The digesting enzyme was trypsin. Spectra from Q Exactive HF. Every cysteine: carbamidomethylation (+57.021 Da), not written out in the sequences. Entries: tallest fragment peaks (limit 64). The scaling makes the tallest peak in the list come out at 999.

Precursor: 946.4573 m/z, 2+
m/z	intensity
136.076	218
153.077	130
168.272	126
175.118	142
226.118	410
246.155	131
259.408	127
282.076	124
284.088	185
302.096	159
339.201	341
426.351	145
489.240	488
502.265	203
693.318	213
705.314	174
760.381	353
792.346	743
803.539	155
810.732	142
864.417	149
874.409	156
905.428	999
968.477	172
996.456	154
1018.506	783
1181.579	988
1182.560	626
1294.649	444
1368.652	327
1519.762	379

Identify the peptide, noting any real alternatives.
#1 EGDAPQLYILSTDGGEAR [99%]

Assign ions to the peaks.
136.076  Y immonium
175.118  y1
226.118  internal PQ
246.155  y2
284.088  b3-H2O
302.096  b3
339.201  internal PQL
489.240  y5
502.265  internal PQLY
693.318  b7-H2O
705.314  y7
760.381  y14++
792.346  y8
874.409  b8
905.428  y9
1018.506  y10
1181.579  y11
1294.649  y12
1519.762  y14

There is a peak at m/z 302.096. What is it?
mz=302.096; ion=b3; description=the first 3 residues (EGD), charge 1+

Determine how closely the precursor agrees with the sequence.
Referenced to the computed m/z of 946.4552, the error is +2.2 ppm.

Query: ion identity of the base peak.
The peak at m/z 905.428 is y9: the last 9 residues (LSTDGGEAR), charge 1+.